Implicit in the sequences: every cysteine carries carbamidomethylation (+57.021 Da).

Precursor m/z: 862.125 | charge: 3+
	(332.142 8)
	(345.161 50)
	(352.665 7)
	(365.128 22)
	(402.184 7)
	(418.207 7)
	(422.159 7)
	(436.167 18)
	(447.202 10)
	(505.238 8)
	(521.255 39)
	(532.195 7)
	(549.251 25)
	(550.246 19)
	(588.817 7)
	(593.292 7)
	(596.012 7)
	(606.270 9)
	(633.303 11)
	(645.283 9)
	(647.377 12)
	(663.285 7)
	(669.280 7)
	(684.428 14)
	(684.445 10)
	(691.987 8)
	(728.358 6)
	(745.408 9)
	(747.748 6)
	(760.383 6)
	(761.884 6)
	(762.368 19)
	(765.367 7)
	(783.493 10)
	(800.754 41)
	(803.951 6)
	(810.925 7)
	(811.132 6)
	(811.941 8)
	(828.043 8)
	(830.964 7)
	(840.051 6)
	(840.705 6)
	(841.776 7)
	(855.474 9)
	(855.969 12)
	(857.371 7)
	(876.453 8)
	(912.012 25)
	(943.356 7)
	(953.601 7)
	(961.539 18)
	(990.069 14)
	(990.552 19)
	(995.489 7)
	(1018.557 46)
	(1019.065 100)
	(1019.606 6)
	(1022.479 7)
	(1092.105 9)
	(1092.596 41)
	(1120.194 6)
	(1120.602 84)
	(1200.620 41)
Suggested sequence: ALCGFGGVLSCGLTHTAVVPLDLVK [confident]
PTMs: only the fixed ones; Elemental formula: C115H190N30O33S2; Calculated monoisotopic mass: 2583.3553 Da; Intensity explained: 63%; Bond coverage: 12 of 24; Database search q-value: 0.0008; Neutral mass: 2583.353 Da; Specificity: one end was not made by the enzyme; Residues whose order the peaks leave open: A1-L2, C11-T16, A17-V18, P20-K25
Fragment ions:
345.161	b3
365.128	int(CGF)
402.184	b4
521.255	a5
549.251	b5
606.270	b6
645.283	b7-H2O
663.285	b7
684.428	y6
762.368	b8
783.493	y7
800.754	y23+++
811.941	y15++
855.474	y16++
855.969	y16++ M+1
912.012	y17++
953.601	y9
961.539	y18++
990.069	y19++
1018.557	y20++
1019.065	y20++ M+1
1092.105	y21++
1120.602	y22++
1200.620	y23++

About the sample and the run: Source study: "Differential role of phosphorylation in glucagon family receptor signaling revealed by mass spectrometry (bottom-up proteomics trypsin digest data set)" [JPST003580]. Organism: Homo sapiens. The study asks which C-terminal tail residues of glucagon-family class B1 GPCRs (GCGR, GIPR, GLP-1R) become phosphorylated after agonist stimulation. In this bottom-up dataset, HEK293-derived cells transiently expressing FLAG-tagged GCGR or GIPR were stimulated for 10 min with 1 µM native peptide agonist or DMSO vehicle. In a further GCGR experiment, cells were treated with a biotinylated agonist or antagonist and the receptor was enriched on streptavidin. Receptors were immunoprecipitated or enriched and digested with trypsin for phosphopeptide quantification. Experimental condition: strain: FreeStyle 293-F; material: cells; treatment: vehicle (DMSO); time: 10 min. The sample was digested using trypsin.